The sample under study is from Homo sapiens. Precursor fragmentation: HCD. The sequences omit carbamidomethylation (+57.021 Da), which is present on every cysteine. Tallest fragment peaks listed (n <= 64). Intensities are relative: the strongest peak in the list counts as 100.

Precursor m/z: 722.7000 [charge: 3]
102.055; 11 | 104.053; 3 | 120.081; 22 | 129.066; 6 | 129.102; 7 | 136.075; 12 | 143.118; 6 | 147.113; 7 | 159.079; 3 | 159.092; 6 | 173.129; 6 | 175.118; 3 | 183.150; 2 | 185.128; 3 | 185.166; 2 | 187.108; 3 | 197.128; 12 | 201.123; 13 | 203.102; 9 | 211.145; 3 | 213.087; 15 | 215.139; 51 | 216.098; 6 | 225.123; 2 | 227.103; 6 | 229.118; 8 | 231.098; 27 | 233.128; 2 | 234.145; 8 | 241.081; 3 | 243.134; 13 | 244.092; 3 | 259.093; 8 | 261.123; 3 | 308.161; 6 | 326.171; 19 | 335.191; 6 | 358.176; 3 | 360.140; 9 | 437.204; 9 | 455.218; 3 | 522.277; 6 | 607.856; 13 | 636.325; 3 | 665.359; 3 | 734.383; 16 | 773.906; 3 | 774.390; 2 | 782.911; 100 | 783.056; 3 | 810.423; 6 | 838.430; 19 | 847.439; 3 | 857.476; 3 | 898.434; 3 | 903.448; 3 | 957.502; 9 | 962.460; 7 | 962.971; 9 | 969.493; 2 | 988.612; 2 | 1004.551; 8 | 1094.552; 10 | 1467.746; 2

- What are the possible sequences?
  EITEEPPYIHFLNTFTSK
Confidence in the match: very high
Other possibilities: none in contention

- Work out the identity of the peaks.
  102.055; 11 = a1 | 104.053; 3 = ? | 120.081; 22 = Imm-F | 129.066; 6 = ? | 129.102; 7 = y1-H2O | 136.075; 12 = Imm-Y | 143.118; 6 = ? | 147.113; 7 = y1 | 159.079; 3 = ? | 159.092; 6 = y3-H2O^2+ | 173.129; 6 = ? | 175.118; 3 = ? | 183.150; 2 = ? | 185.128; 3 = ? | 185.166; 2 = ? | 187.108; 3 = ? | 197.128; 12 = ? | 201.123; 13 = ? | 203.102; 9 = internal-TE-CO | 211.145; 3 = ? | 213.087; 15 = internal-TE-H2O | 215.139; 51 = a2 | 216.098; 6 = internal-NT | 225.123; 2 = b2-H2O | 227.103; 6 = internal-EP | 229.118; 8 = ? | 231.098; 27 = internal-TE | 233.128; 2 = internal-PY-CO | 234.145; 8 = y2 | 241.081; 3 = internal-EE-H2O | 243.134; 13 = b2 | 244.092; 3 = ? | 259.093; 8 = internal-EE | 261.123; 3 = internal-PY | 308.161; 6 = ? | 326.171; 19 = b3-H2O | 335.191; 6 = y3 | 358.176; 3 = internal-PPY | 360.140; 9 = internal-TEE | 437.204; 9 = internal-TFTS | 455.218; 3 = b4-H2O | 522.277; 6 = ? | 607.856; 13 = ? | 636.325; 3 = ? | 665.359; 3 = ? | 734.383; 16 = y12^2+ | 773.906; 3 = y13-H2O^2+ | 774.390; 2 = y13-NH3^2+ | 782.911; 100 = y13^2+ | 783.056; 3 = ? | 810.423; 6 = y7 | 838.430; 19 = y14-H2O^2+ | 847.439; 3 = y14^2+ | 857.476; 3 = ? | 898.434; 3 = ? | 903.448; 3 = y15-NH3^2+ | 957.502; 9 = y8 | 962.460; 7 = y16^2+ | 962.971; 9 = ? | 969.493; 2 = ? | 988.612; 2 = ? | 1004.551; 8 = ? | 1094.552; 10 = y9 | 1467.746; 2 = y12

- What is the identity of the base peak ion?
  It is y13^2+ at m/z 782.911: the last 13 residues (PPYIHFLNTFTSK), charge 2+.

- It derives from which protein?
  Coronin-1B (CORO1B, Q9BR76), residues 296 to 313.

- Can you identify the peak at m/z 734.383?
  For m/z 734.383, the assignment is y12^2+: the last 12 residues (PYIHFLNTFTSK), charge 2+.